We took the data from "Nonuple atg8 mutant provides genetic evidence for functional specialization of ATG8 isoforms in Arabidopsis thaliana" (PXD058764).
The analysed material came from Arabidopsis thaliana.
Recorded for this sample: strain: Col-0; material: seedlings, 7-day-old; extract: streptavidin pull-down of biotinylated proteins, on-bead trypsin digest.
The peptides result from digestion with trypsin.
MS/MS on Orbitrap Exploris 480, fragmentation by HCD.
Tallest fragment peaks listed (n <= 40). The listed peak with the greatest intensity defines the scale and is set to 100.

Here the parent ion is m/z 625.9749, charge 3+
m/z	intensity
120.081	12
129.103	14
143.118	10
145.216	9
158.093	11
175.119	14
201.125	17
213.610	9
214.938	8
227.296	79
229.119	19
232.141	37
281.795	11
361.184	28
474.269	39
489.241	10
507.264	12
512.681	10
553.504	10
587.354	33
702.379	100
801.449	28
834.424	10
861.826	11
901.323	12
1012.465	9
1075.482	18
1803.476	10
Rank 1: IDLM[Oxidation]DQGTNAVDILEGR (99%)
PTMs: oxidation on M4
Calculated mass: 1874.9044 Da
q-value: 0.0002
Observed mass: 1874.903 Da
Residues whose order the peaks leave open: I1-D2, L3-M4, D5-A10
Ion assignments:
y1-NH3: 158.093
y1: 175.119
a2: 201.125
b2: 229.119
y2: 232.141
y3: 361.184
y4: 474.269
b4: 489.241
y5: 587.354
y6: 702.379
y7: 801.449
b10: 1075.482